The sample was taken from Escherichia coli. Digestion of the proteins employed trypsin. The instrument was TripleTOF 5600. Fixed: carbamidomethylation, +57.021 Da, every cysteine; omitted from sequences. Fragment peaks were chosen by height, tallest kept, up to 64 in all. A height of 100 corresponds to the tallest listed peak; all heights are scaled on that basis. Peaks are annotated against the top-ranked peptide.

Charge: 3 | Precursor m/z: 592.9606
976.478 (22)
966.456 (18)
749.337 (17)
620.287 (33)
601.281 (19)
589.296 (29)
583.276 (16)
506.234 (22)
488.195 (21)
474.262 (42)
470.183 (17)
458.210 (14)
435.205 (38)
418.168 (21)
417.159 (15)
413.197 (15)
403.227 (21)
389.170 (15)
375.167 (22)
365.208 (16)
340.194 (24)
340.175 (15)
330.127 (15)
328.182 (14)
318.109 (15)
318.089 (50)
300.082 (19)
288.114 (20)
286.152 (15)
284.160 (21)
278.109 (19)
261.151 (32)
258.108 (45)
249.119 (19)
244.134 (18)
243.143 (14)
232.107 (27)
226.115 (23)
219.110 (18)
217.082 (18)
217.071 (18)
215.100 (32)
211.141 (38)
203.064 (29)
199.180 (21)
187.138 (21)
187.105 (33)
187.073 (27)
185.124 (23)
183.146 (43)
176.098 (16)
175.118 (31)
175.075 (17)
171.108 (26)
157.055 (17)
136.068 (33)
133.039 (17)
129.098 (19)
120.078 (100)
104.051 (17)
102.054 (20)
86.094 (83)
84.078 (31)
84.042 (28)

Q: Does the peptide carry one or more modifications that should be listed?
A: The answer is no.

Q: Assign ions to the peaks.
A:
  261.15 y2+ +NK
  403.23 y4+ +AA
  474.26 y5+ +A
  589.30 y6+ +D
  966.46 y9+ +EFT
  203.06 b2+ +SD
  318.09 b3+ +D
  417.16 b4+ +V
  488.20 b5+ +A
  601.28 b6+ +L
  243.14 y2-H2O+
  300.08 b3-H2O+
  470.18 b5-H2O+
  583.28 b6-H2O+
  258.11 int(DAA)
  330.13 int(DDV)
  86.09 immonium L/I
  102.05 immonium E
  120.08 immonium F

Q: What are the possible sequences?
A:
* SDDVALPLEFTDAAANK (very strong)

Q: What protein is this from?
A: Iron-sulfur cluster insertion protein ErpA (erpA, P0ACC5), residues 2 to 18.

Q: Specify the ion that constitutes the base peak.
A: What appears at m/z 120.078 is immonium F, namely the immonium ion of phenylalanine.

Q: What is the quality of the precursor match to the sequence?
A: Against the calculated m/z of 592.9599, the error is +1.2 ppm.